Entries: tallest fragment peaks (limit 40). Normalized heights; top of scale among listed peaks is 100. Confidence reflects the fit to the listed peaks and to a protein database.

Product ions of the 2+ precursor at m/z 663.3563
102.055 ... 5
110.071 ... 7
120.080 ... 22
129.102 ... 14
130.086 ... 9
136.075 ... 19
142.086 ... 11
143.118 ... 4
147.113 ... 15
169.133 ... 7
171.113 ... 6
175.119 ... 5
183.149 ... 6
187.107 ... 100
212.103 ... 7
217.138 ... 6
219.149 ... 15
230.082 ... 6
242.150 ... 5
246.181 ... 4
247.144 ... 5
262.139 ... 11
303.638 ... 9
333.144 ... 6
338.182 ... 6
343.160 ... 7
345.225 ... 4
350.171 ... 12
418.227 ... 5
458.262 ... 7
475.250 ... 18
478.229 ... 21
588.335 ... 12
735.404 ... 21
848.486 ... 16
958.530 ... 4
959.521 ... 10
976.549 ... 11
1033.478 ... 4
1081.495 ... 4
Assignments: y1 = 147.11 | y2 = 262.14 | y4 = 418.23 | y5 = 475.25 | y6 = 588.34 | y7 = 735.40 | y8 = 848.49 | y9 = 976.55 | b2 = 350.17 | b3 = 478.23 | y1-H2O = 129.10 | y1-NH3 = 130.09 | y9-H2O = 958.53 | y9-NH3 = 959.52 | b2-NH3 = 333.14 | int(LG-CO) = 143.12 | int(LG) = 171.11 | int(QI) = 242.15 | immonium F = 120.08 | immonium Y = 136.08
ID: YK[Carboxymethyl]QIFLGGVDK
Confidence in the match: 0.75
Alternative assignments: none close
Precursor neutral mass: 1324.698 Da

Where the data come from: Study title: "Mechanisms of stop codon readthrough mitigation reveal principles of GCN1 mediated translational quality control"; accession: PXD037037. Organisms in this study: Caenorhabditis elegans and Homo sapiens. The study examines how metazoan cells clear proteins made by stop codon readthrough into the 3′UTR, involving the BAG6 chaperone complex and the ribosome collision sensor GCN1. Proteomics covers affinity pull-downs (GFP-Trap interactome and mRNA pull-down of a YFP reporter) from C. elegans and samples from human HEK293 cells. enzyme=trypsin. Data were collected with HCD fragmentation on Q Exactive HF.